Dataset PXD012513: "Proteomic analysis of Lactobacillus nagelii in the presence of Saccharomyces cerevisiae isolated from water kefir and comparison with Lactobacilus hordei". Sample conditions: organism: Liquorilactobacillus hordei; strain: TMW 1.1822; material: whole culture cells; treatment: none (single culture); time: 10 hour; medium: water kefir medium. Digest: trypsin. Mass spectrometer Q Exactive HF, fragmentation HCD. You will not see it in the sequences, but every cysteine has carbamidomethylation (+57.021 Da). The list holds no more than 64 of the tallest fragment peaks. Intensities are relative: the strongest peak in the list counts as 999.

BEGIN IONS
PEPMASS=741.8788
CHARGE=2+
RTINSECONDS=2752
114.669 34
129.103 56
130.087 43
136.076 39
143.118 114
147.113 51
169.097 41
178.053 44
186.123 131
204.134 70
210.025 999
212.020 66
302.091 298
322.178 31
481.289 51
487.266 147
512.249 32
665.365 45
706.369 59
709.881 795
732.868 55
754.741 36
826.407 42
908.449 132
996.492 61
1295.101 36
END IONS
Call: APVGRPSPM[Oxidation]SPWGK 0.99
Elemental formula: C66H103N19O18S; Calculated monoisotopic mass: 1481.7449 Da; Error: -1.3 ppm; Matched intensity: 43%; Bond coverage: 5 of 13; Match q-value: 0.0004
Fragment matches: prec-CH4SO^2 709.881; y4 487.266; y2-H2O 186.123; y2 204.134; b10 996.492; y1-H2O 129.103; prec-H2O^2 732.868; b5 481.289; y1 147.113; y1-NH3 130.087; b2 169.097